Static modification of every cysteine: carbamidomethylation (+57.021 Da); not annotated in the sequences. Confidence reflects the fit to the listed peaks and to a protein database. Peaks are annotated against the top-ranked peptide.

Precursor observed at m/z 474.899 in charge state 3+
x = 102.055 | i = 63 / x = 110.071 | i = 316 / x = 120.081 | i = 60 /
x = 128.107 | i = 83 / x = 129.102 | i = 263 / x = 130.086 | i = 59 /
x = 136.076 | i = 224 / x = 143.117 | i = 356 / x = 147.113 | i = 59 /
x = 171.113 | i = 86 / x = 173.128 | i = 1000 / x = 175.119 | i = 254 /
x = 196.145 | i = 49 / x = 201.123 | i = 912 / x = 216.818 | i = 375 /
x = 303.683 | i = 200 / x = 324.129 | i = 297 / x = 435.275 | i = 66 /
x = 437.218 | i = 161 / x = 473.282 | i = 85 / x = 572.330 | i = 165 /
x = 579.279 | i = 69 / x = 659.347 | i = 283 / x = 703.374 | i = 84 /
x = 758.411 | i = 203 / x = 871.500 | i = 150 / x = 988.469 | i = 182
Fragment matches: 175.119 = y1 +R | 435.275 = y3 +FI | 572.330 = y4 +H | 703.374 = y5 +M | 201.123 = b2 +SI | 988.469 = y8-CH4SO | 173.128 = a2 | 143.117 = internal-AV-CO | 171.113 = internal-AV | 110.071 = imm. H | 120.081 = imm. F
Best candidate: SIAVDSM(ox)MHFIR [85%]; SIAVDSMM(ox)HFIR [5%]
Molecular formula: C61H99N17O18S2
Share of listed intensity explained: 57%
Backbone bonds with an ion: 5 of 11
Protein match: Trk system potassium uptake protein TrkA (trkA, A0AAX1K2F9)
Organism: Streptococcus mutans
Order not fixed by the main ion series: S1-I2, A3-M7, F10-I11

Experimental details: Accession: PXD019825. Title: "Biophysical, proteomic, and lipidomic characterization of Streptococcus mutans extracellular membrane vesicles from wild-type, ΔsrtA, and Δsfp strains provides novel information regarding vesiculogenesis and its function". The sample was sourced from Streptococcus mutans serotype C. Conditions of this sample: material: cytoplasmic membrane; medium: Terleckyj defined medium; genotype: wild type. Proteolytic enzyme: trypsin. Source instrument: Q Exactive HF.